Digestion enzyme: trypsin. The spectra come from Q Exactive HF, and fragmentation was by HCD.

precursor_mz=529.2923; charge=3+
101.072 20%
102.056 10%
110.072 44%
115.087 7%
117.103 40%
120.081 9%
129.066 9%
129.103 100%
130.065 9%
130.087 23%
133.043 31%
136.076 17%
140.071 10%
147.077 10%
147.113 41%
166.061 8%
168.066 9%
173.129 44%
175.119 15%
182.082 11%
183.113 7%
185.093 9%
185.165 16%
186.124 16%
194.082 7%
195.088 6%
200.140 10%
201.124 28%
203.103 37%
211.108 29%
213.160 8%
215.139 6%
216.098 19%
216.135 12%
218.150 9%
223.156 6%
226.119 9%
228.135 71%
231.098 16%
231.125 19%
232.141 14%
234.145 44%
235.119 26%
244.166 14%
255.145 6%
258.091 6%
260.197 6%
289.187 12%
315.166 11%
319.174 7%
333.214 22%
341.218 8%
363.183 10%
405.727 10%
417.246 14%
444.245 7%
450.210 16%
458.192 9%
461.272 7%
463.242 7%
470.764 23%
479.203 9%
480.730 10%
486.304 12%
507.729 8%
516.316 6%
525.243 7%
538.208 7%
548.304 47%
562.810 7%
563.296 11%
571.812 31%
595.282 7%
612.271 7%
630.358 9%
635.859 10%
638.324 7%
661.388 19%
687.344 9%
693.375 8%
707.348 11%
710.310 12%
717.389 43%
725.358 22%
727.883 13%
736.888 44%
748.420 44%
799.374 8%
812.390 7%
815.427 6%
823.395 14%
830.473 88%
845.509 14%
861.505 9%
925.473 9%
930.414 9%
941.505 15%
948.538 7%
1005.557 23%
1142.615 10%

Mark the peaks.
147.113,y1 +K
234.145,y2 +S
333.214,y3 +V
461.272,y4 +Q
548.304,y5 +S
661.388,y6 +L
748.420,y7 +S
861.505,y8 +L
948.538,y9 +S
1005.557,y10 +G
1142.615,y11 +H
571.812,y11²⁺
635.859,y12²⁺ +K
693.375,y13²⁺ +D
736.888,y14²⁺ +S
201.124,b2 +LS
444.245,b4 +DK
638.324,b6 +HG
725.358,b7 +S
363.183,b7²⁺
925.473,b9 +LS
463.242,b9²⁺
563.296,b11²⁺ +LS
129.103,y1-H2O
130.087,y1-NH3
216.135,y2-H2O
562.810,y11-H2O²⁺
727.883,y14-H2O²⁺
183.113,b2-H2O
707.348,b7-H2O
173.129,a2
315.166,internal SQV
101.072,immonium Q
110.072,immonium H

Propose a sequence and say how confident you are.
LSDKHGSLSLSQVSK
Match confidence: almost certain, 99%
Other possibilities: none